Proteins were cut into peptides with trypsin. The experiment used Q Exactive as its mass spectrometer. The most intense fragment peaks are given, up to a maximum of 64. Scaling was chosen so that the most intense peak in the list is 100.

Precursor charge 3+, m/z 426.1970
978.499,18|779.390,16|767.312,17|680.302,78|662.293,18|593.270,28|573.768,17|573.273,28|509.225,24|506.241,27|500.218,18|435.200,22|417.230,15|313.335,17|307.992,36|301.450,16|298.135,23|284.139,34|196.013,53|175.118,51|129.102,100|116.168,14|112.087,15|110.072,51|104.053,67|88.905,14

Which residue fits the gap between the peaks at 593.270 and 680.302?
The distance between the peaks is 87.032, which fits the residue mass of serine (S), 87.032.

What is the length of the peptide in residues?
11 residues long.

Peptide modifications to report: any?
No reportable modification.

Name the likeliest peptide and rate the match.
MKEAHSSAMER - 0.99

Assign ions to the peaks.
104.053  imm. M
110.072  imm. H
112.087  imm. R-NH3
175.118  y1
435.200  y3
500.218  y9-H2O++
506.241  y4
509.225  y9++
573.273  y10++
593.270  y5
662.293  y6-H2O
680.302  y6

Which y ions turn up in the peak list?
y1, y3, y4, y5, y6, y9 and y10.

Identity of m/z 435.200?
The ion at m/z 435.200 is y3, corresponding to the last 3 residues (MER), charge 1+.

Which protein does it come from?
Enoyl-CoA hydratase/isomerase domain-containing protein (C3747_85g224, A0A2V2WJM7, Trypanosoma cruzi), residues 508 to 518; the same sequence is also encoded elsewhere (other genes: 3).